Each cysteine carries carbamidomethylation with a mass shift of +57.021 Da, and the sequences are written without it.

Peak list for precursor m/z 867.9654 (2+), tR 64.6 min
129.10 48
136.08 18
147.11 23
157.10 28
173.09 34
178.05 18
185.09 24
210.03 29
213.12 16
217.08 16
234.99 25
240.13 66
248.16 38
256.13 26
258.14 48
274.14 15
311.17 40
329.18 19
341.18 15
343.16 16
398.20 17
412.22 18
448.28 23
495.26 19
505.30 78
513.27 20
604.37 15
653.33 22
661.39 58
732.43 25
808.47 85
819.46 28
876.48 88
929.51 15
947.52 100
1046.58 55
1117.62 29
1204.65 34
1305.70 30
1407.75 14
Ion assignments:
147.11  y1
248.16  y2
448.28  y4
505.30  y5
604.37  y6
661.39  y7
732.43  y8
819.46  y9
876.48  y10
947.52  y11
1046.58  y12
1117.62  y13
1204.65  y14
1305.70  y15
157.10  b2
258.14  b3
329.18  b4
929.51  y11-H2O
240.13  b3-H2O
311.17  b4-H2O
412.22  b5-H2O
513.27  b6-H2O
129.10  a2
173.09  internal TA
256.13  internal TAT-H2O
274.14  internal TAT
Plausible peptides: {"GVTATTSAVAGSAGVGSLTK": "firm"}
PTMs: none
Calculated mass: 1733.9159 Da
Share of listed intensity explained: 75%
Backbone bonds with an ion: 17 of 19
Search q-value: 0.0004
Residues the ladder does not order: G1-V2, S17-L18

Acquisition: Conditions of this sample: organism: Montipora capitata; material: coral tissue and skeletal matrix. Protease for the digest: trypsin. Instrument: Q Exactive; fragmentation: HCD.